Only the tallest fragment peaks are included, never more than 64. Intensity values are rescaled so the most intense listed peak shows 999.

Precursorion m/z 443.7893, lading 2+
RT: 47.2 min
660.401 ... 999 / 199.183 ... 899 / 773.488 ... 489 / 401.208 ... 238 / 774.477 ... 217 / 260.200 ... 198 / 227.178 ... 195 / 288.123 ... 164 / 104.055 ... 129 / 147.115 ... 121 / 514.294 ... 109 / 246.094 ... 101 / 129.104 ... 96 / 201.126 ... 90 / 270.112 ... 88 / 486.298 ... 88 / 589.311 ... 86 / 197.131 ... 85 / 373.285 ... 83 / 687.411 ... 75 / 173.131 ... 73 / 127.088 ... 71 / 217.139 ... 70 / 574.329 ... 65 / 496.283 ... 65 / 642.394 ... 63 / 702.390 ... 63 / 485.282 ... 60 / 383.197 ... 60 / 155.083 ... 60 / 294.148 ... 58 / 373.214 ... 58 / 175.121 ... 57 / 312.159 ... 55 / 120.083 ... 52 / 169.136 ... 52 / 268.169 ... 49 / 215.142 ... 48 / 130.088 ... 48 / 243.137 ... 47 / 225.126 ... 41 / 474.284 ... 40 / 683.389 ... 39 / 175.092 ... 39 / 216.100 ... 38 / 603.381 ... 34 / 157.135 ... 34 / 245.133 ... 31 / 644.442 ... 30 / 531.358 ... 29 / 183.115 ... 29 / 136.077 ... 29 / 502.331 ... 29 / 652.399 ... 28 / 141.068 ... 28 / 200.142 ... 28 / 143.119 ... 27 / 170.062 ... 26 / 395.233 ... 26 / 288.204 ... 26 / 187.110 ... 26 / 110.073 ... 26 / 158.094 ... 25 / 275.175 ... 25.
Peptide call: ILGTEILK (prob. 99%)
Precursor error: +11.9 ppm
Matched intensity: 64%
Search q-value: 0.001
Protein match: Xanthine phosphoribosyltransferase (xpt, A0ABM9V4L2)
Location: 14-21
Organism: Leuconostoc gasicomitatum
Ions assigned: 129.104 is y1-H2O, 130.088 is y1-NH3, 147.115 is y1, 199.183 is a2, 215.142 is internal-EI-CO, 225.126 is internal-EI-H2O, 227.178 is b2, 243.137 is internal-EI, 260.200 is y2, 270.112 is internal-GTE-H2O, 288.123 is internal-GTE, 373.285 is y3, 401.208 is internal-LGTE, 486.298 is a5, 496.283 is b5-H2O, 502.331 is y4, 514.294 is b5, 603.381 is y5, 642.394 is y6-H2O, 660.401 is y6, 773.488 is y7

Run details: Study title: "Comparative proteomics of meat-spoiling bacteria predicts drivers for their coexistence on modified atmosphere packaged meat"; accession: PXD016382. Sample details: material: bacterial cells; medium: meat simulation medium; time: exponential growth phase. Digestion: trypsin. Tandem mass spectra were obtained on Q Exactive HF-X by means of HCD fragmentation.